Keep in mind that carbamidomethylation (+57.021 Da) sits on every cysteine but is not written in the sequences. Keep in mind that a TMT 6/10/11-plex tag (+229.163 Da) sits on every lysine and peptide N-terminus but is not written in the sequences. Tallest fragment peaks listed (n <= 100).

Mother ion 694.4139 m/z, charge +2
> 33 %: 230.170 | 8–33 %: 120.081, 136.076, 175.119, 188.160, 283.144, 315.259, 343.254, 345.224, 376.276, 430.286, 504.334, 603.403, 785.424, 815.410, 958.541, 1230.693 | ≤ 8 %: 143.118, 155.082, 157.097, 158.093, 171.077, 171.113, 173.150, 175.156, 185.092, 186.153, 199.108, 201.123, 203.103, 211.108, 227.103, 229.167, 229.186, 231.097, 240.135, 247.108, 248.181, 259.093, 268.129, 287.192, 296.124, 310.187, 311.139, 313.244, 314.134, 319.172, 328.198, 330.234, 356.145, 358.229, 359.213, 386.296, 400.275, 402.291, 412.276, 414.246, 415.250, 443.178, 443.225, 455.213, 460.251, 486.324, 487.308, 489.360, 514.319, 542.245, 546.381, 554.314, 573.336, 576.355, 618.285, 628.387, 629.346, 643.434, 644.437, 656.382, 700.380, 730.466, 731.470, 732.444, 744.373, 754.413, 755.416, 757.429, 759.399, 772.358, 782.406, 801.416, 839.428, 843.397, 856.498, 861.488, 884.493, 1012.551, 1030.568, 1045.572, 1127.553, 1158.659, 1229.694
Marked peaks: 376.276 is y1+ +K, 504.334 is y2+ +Q, 603.403 is y3+ +V, 732.444 is y4+ +E, 861.488 is y5+ +E, 958.541 is y6+ +P, 1045.572 is y7+ +S, 343.254 is b1+ +L, 430.286 is b2+ +S, 656.382 is b4+ +PE, 785.424 is b5+ +E, 884.493 is b6+ +V, 1012.551 is b7+ +Q, 486.324 is y2-H2O+, 487.308 is y2-NH3+, 412.276 is b2-H2O+, 315.259 is a1+, 402.291 is a2+, 628.387 is a4+, 757.429 is a5+, 856.498 is a6+, 296.124 is internal SPE-H2O, 314.134 is internal SPE, 356.145 is internal PEE, 443.178 is internal SPEE, 455.213 is internal PEEV, 230.170 is whole tag
Sequence: LSPEEVQK - almost certain, 99%
PTMs: only the fixed ones
Formula: C56[13C]8H108N12[15N]2O19
Precursor error: +0.6 ppm
Intensity explained: 53%
Order taken from the database: none

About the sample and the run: Sample: Mus musculus. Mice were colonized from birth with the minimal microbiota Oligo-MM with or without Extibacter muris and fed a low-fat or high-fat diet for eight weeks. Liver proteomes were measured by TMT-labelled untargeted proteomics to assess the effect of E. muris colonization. Sample conditions: material: liver. Digestion was done with trypsin. Instrument for these spectra: Q Exactive HF.